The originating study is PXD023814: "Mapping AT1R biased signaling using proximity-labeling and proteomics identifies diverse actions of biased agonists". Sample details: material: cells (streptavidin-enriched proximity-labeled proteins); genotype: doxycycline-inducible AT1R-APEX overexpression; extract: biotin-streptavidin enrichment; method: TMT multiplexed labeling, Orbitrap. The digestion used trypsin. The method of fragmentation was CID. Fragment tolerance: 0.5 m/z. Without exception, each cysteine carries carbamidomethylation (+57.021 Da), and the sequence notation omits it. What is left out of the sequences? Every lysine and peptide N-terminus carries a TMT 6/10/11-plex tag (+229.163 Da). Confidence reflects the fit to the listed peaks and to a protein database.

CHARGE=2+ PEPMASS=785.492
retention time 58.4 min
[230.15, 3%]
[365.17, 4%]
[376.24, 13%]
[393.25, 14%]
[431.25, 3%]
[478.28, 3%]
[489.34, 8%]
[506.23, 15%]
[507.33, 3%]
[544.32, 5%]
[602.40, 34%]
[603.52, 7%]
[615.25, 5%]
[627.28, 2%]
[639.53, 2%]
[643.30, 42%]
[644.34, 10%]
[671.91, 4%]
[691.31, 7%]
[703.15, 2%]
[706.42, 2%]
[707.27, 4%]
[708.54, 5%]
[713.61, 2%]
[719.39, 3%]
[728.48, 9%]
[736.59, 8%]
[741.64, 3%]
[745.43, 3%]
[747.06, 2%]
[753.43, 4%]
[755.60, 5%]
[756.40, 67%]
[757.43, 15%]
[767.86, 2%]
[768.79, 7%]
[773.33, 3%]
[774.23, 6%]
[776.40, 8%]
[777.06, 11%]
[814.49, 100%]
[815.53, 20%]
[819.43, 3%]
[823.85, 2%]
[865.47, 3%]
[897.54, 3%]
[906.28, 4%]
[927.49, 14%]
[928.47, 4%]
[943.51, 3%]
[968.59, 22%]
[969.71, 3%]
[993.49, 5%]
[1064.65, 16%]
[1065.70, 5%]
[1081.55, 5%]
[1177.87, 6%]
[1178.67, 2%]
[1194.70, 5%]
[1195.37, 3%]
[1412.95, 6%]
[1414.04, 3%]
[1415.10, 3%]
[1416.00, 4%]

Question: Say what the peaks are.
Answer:
376.24  y1
489.34  y2
602.40  y3
814.49  y5
927.49  y6
1064.65  y7
1177.87  y8
393.25  b1
506.23  b2
643.30  b3
756.40  b4
968.59  b6
1081.55  b7
1194.70  b8
365.17  a1
478.28  a2
615.25  a3
728.48  a4
776.40  p-H2O(2+)
507.33  b2+i
603.52  y3+i
644.34  b3+i
757.43  b4+i
815.53  y5+i
928.47  y6+i
969.71  b6+i
1065.70  y7+i
1178.67  y8+i

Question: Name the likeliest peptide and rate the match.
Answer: YLHIPDIIK
Probability: 99%

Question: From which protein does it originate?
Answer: Pyruvate carboxylase, mitochondrial (PC, P11498), residues 96 to 104.

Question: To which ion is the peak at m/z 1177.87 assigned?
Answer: Peak m/z 1177.87 -> y8: the last 8 residues (LHIPDIIK), charge 1+.

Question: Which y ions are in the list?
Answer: y1, y2, y3, y5, y6, y7 and y8.